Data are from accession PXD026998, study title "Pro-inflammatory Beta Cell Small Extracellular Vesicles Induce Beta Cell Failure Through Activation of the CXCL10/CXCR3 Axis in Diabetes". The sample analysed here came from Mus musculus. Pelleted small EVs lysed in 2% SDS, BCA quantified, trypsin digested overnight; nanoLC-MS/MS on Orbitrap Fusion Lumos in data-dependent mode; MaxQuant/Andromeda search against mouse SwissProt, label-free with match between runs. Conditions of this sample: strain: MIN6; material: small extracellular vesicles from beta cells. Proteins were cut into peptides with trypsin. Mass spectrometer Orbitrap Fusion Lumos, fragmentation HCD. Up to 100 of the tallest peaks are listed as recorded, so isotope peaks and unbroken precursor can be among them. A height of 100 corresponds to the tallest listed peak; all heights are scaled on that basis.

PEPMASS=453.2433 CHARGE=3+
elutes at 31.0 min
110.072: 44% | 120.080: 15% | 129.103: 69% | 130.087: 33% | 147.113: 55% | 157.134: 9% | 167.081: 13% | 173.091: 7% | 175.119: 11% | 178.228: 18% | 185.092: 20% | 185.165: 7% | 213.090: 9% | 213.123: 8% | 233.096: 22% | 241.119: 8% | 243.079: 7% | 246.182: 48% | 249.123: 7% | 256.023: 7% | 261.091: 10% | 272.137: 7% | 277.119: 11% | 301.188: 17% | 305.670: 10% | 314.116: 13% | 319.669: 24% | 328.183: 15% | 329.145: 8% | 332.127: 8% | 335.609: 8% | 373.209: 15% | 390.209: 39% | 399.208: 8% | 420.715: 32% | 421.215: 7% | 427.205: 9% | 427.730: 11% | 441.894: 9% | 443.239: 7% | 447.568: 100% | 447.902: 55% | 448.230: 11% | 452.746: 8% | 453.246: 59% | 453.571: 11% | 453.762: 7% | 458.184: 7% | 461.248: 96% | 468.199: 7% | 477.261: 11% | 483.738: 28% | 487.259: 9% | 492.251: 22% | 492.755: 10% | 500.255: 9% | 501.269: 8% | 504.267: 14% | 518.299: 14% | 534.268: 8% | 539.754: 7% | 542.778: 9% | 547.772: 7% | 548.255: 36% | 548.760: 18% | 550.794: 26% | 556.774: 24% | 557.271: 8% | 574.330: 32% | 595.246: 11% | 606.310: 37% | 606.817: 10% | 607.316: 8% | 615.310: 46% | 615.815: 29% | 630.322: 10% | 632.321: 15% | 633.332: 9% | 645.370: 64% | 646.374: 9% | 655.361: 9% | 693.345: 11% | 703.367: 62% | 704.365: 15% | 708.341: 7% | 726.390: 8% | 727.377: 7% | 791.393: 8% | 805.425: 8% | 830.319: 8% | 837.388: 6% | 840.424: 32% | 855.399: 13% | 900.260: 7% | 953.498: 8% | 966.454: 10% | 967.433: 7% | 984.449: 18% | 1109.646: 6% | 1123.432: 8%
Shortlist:
1. KEFLHAQEEVK	firm
Molecular formula: C61H96N16O19 | Calculated mass: 1356.7038 Da | Intensity explained: 60% | Protein match: 26S proteasome regulatory subunit 6B (Psmc4, P54775) | Protein positions: 70-80 | Species: Mus musculus | Precursor neutral mass: 1356.708 Da | Stretches of unproven order: none
Explained peaks:
  110.072 imm(H)
  120.080 imm(F)
  129.103 y1-H2O
  130.087 y1-NH3
  147.113 y1
  241.119 b2-NH3
  246.182 y2
  249.123 internal EF-CO
  277.119 internal EF
  319.669 b5-NH3++
  328.183 b5++
  329.145 internal AQE
  420.715 y7++
  421.215 y7++ M+1
  427.730 b7++
  447.568 precursor-NH3+++
  447.902 precursor-NH3+++ M+1
  453.246 precursor+++
  477.261 y8++
  483.738 b8-NH3++
  492.251 b8++
  492.755 b8++ M+1
  501.269 b4-NH3
  504.267 y4
  518.299 b4
  547.772 b9-H2O++
  548.255 b9-NH3++
  548.760 b9-NH3++ M+1
  550.794 y9++
  556.774 b9++
  557.271 b9++ M+1
  606.310 b10++
  606.817 b10++ M+1
  607.316 b10++ M+2
  615.310 y10++
  615.815 y10++ M+1
  632.321 y5
  655.361 b5
  703.367 y6
  704.365 y6 M+1
  726.390 b6
  840.424 y7
  953.498 y8